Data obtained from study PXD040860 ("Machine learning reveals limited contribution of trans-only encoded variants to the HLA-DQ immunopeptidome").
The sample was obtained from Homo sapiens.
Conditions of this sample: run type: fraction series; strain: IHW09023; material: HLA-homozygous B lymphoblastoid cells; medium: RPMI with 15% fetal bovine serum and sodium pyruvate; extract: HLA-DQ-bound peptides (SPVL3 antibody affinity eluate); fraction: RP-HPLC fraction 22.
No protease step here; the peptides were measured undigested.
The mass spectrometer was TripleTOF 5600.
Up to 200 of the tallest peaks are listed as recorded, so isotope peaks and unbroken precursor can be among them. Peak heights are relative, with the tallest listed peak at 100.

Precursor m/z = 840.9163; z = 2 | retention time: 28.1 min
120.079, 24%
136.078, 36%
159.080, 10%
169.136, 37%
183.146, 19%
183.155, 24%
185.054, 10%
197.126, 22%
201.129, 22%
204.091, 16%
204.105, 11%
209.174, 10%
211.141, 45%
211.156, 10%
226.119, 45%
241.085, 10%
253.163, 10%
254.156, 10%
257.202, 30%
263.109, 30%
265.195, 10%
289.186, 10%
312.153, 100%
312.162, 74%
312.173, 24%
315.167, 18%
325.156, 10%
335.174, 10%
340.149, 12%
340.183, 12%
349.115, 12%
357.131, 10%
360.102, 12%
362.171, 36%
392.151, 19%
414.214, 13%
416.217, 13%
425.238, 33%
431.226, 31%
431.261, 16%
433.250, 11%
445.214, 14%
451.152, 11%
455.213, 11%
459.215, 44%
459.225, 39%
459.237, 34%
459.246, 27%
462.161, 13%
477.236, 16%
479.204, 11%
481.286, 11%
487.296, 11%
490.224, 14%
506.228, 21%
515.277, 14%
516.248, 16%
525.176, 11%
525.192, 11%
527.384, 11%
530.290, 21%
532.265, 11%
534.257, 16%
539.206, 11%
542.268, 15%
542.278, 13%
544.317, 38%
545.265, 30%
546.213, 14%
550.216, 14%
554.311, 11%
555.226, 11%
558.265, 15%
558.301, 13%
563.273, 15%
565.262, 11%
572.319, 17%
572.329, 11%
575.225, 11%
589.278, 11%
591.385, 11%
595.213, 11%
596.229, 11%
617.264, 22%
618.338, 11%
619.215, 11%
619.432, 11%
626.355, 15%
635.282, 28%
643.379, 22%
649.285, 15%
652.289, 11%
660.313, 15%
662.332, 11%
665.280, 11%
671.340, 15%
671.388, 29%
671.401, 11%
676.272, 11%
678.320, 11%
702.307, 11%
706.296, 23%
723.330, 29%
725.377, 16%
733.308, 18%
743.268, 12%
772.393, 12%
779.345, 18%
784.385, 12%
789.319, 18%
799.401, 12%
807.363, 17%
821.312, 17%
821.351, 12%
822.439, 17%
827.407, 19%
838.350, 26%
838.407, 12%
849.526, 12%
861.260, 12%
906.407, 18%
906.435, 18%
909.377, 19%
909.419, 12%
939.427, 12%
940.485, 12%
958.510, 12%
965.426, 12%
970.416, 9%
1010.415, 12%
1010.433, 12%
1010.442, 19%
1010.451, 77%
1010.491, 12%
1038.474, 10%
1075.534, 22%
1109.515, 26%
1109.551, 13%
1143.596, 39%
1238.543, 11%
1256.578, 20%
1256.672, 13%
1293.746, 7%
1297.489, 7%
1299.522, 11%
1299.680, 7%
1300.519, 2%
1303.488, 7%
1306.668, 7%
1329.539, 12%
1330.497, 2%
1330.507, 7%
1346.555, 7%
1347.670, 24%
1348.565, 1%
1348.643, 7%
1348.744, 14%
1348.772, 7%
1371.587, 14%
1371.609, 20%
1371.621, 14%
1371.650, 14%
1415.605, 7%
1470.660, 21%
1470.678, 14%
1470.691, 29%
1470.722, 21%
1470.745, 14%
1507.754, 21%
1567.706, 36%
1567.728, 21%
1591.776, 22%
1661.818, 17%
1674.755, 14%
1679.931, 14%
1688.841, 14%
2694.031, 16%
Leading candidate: LPVDFVTADKFDENA (99%)
Modifications: none | Molecular formula: C76H113N17O26 | Calculated monoisotopic mass: 1679.8043 Da | Bond coverage: 11 of 14 | From protein: Phosphoglycerate kinase 1 (PGK1, P00558) | Residues: 282-296 | Measured neutral mass: 1679.818 Da | Order taken from the database: K10-D12, E13-N14
Peak labels:
- b2, 211.14
- a5, 544.32
- b4, 425.24
- b6, 671.39
- y6, 723.33
- y7, 838.35
- y10, 1109.52
- imm(F), 120.08
- y6-NH3, 706.30
- a6, 643.38
- b14, 1591.78
- y14, 1567.73
- y12, 1371.61
- y11, 1256.58
- a2, 183.15
- y9, 1010.44
- y8, 909.38
- b5, 572.32
- y7-NH3, 821.31
- y13, 1470.68
- b9, 958.51
- b9-H2O, 940.49
- y14^2, 784.39
- y11-H2O, 1238.54
- b5-H2O, 554.31
- y8^2, 455.21
- b12, 1348.64